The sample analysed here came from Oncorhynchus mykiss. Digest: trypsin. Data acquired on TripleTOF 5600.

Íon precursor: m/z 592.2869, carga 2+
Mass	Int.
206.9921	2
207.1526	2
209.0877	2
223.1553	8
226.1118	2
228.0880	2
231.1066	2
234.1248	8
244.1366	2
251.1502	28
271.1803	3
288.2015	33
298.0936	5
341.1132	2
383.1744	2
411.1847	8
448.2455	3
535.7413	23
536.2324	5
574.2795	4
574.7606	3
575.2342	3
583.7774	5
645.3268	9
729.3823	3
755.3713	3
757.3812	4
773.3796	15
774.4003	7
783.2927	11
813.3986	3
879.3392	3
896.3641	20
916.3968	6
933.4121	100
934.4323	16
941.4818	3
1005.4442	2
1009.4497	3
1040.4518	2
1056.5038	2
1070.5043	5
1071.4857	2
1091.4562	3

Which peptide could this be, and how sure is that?
  LHC(cam)QNQDLR: high

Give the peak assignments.
288.20 -> y2 | 645.33 -> y5 | 773.38 -> y6 | 933.41 -> y7 | 535.74 -> y8 2+ | 251.15 -> b2 | 411.18 -> b3 | 896.36 -> b7 | 1009.45 -> b8 | 271.18 -> y2-NH3 | 755.37 -> y6-H2O | 916.40 -> y7-NH3 | 879.34 -> b7-NH3 | 223.16 -> a2 | 583.78 -> precursor-NH3 2+ | 298.09 -> int(HC(cam))

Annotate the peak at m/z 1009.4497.
The identity of the m/z 1009.4497 peak is b8: the first 8 residues (LHCQNQDL), charge 1+.

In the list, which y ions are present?
y2, y5, y6, y7 and y8.